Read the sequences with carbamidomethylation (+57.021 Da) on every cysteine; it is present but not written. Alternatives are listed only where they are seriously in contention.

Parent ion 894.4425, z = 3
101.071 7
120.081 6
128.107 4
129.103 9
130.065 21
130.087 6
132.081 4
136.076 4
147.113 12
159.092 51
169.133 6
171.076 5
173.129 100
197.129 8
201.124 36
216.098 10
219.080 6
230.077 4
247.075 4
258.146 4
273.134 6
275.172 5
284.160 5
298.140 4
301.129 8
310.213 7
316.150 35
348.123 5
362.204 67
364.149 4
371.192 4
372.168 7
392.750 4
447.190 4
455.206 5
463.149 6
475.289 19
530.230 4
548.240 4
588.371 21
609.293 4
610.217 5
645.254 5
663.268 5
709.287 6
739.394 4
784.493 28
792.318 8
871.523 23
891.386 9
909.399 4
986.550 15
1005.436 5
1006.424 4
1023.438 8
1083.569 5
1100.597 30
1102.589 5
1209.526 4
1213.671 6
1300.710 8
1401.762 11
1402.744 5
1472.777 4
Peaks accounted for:
  147.113 y1 +K
  275.172 y2 +Q
  362.204 y3 +S
  475.289 y4 +I
  588.371 y5 +L
  784.493 y7 +PV
  392.750 y7^2
  871.523 y8 +S
  986.550 y9 +D
  1100.597 y10 +N
  1213.671 y11 +L
  1300.710 y12 +S
  1401.762 y13 +T
  1472.777 y14 +A
  201.124 b2 +TV
  316.150 b3 +D
  447.190 b4 +M
  548.240 b5 +T
  663.268 b6 +D
  909.399 b8 +FV
  1023.438 b9 +N
  1209.526 b10 +W
  129.103 y1-18
  130.087 y1-17
  258.146 y2-17
  1083.569 y10-17
  298.140 b3-18
  530.230 b5-18
  645.254 b6-18
  792.318 b7-18
  891.386 b8-18
  1005.436 b9-18
  1006.424 b9-17
  173.129 a2
  169.133 int. PV-28
  197.129 int. PV
  216.098 int. SQ
  219.080 int. DM-28
  230.077 int. ND
  247.075 int. DM
  273.134 int. NW-28
  284.160 int. SPV
  301.129 int. NW
  310.213 int. PVL
  348.123 int. DMT
  364.149 int. TDF
  372.168 int. NWA
  463.149 int. DMTD
  101.071 immonium Q
  120.081 immonium F
  159.092 immonium W
Proposed peptide: TVDMTDFVNWATSLNDSPVLISQK
Confidence: 99%
PTMs: none
Molecular formula: C118H185N29O40S
Mass error: +0.1 ppm
Explained intensity: 90%
Cleavages seen: 20 of 23
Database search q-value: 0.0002
Source protein: Complement component C9 (C9, A0ABI8A5A3)
Location: 454-477

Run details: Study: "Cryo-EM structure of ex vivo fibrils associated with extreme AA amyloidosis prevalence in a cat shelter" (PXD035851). Sample: Felis catus. Sample details: strain: domestic short hair; material: kidney; health: AA amyloidosis with renal failure; setting: animal shelter. Protease used: trypsin. The instrument was Q Exactive, and the fragmentation method was HCD.